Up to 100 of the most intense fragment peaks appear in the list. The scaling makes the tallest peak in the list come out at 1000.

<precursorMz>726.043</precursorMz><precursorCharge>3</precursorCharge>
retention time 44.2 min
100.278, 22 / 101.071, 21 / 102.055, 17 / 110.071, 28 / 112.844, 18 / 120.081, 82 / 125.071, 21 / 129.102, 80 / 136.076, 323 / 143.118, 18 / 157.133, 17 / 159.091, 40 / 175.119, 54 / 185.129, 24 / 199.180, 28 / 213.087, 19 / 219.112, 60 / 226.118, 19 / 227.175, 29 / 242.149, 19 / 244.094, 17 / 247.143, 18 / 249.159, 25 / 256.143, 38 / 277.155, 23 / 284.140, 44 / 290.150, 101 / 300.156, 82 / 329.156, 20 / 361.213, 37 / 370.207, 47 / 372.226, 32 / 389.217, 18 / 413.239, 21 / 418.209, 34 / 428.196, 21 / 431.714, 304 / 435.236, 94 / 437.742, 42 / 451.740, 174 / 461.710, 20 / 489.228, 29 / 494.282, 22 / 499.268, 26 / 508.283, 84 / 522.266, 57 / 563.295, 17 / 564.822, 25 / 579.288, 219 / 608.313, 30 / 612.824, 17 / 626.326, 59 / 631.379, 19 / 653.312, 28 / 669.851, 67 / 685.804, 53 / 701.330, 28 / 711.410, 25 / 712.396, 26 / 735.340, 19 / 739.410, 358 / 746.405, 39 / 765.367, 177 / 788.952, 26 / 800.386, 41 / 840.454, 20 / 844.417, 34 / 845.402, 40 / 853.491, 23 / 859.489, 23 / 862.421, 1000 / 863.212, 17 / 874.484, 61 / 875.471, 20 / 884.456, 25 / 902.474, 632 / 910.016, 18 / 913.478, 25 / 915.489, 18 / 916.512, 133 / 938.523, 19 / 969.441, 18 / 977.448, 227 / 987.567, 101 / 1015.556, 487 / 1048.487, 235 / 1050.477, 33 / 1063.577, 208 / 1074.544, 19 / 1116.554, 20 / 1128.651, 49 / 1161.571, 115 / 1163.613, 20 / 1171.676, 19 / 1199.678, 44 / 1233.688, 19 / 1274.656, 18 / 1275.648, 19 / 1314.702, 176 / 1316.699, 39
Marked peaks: y1 175.119 | y3 435.236 | y4 522.266 | y5 579.288 | y5 2+ 290.150 | y6 765.367 | y7 862.421 | y7 2+ 431.714 | y8 977.448 | y8 2+ 489.228 | y9 1048.487 | y10 1161.571 | y11 1274.656 | b3 329.156 | b6 626.326 | b7 739.410 | b7 2+ 370.207 | b8 902.474 | b8 2+ 451.740 | b9 1015.556 | b9 2+ 508.283 | b10 1128.651 | b10 2+ 564.822 | b11 1199.678 | b12 1314.702 | y3-NH3 418.209 | y7-H2O 844.417 | y7-NH3 845.402 | y16-H2O 2+ 915.489 | b6-H2O 608.313 | b8-H2O 884.456 | a8 874.484 | a9 987.567 | a11 1171.676 | int(LA-CO) 157.133 | int(LA) 185.129 | int(IL-CO) 199.180 | int(DP) 213.087 | int(IL) 227.175 | int(LY-CO) 249.159 | int(PW-CO) 256.143 | int(LY) 277.155 | int(PW) 284.140 | int(LAD) 300.156 | int(ILAD) 413.239 | int(PWGS) 428.196 | imm. Y 136.076 | imm. W 159.091
Peptide: DGRPVTLYILADPWGSPYR (prob. 0.99)
Mods: none; Intensity explained: 77%; Bonds covered: 13 of 18; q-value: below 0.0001; Precursor neutral mass: 2175.107 Da; Order not shown by the fragments: D1-R3, P4-T6, P17-Y18

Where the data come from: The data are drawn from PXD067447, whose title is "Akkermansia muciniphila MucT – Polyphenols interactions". Organism(s): Akkermansia muciniphila ATCC BAA-835. Sample conditions: strain: MucT (ATCC BAA-835); material: cells; medium: basal medium; treatment: vehicle control; time: 12 h. The sample was digested using trypsin. Mass spectrometer: Orbitrap Exploris 480. Fragmentation method: HCD.